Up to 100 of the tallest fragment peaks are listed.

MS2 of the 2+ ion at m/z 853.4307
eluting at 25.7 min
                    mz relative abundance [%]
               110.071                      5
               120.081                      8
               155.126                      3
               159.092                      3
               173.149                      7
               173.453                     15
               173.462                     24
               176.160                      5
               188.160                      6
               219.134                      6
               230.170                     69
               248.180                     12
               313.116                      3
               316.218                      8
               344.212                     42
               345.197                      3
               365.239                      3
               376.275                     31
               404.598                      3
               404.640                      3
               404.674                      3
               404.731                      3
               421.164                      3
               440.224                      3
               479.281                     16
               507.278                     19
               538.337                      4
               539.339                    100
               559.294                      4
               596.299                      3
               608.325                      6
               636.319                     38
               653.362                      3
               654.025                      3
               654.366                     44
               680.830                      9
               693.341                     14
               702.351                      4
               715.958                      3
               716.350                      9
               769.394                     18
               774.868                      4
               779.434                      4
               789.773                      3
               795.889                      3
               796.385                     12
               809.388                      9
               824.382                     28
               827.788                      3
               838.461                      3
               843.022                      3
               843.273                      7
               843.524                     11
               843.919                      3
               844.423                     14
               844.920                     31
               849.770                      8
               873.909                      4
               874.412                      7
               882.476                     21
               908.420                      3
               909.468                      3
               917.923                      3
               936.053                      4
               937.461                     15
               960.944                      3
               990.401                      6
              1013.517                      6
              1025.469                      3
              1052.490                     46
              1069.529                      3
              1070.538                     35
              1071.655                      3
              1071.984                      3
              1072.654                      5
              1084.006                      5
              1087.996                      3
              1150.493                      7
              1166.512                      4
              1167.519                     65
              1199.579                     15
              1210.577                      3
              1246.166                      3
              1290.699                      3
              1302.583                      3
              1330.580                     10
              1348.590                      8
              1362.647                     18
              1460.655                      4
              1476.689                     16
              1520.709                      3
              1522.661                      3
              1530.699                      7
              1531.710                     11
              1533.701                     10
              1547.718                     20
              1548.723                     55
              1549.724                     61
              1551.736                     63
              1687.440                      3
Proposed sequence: [+229.1629]-NYEGMIDN[+0.9840]YK[+229.1629]
Match confidence: 99%
Next best: -
PTMs: a TMT 6/10/11-plex tag on the N-terminus, deamidation on N8 and a TMT 6/10/11-plex tag on K10; Chemical formula: C70[13C]8H118N14[15N]2O24S; Bonds covered: 9 of 9; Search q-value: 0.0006; Source protein: Outer dense fiber protein 2 (ODF2, Q5BJF6); Location: 538-547; Species: Homo sapiens; Neutral mass: 1704.847 Da
Fragment assignments: [(230.170, "cleaved tag"), (316.218, "a1"), (344.212, "b1"), (376.275, "y1"), (479.281, "a2"), (507.278, "b2"), (539.339, "y2"), (608.325, "a3"), (636.319, "b3"), (654.366, "y3"), (693.341, "b4"), (769.394, "y4"), (796.385, "a5"), (824.382, "b5"), (844.423, "p-H2O^2"), (844.920, "p-NH3^2"), (882.476, "y5"), (909.468, "a6"), (937.461, "b6"), (1013.517, "y6"), (1052.490, "b7"), (1070.538, "y7"), (1150.493, "b8-NH3"), (1167.519, "b8"), (1199.579, "y8"), (1302.583, "a9"), (1330.580, "b9"), (1362.647, "y9")]

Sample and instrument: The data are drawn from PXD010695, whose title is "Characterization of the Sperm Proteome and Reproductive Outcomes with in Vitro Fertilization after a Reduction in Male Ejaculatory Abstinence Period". Taxonomy: Homo sapiens. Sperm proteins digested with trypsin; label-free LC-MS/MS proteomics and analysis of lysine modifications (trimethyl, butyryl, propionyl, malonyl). Sample conditions: material: sperm from semen; clinical group: normal. Proteolysis: trypsin. For these measurements the instrument was Orbitrap Fusion and fragmentation was done by HCD.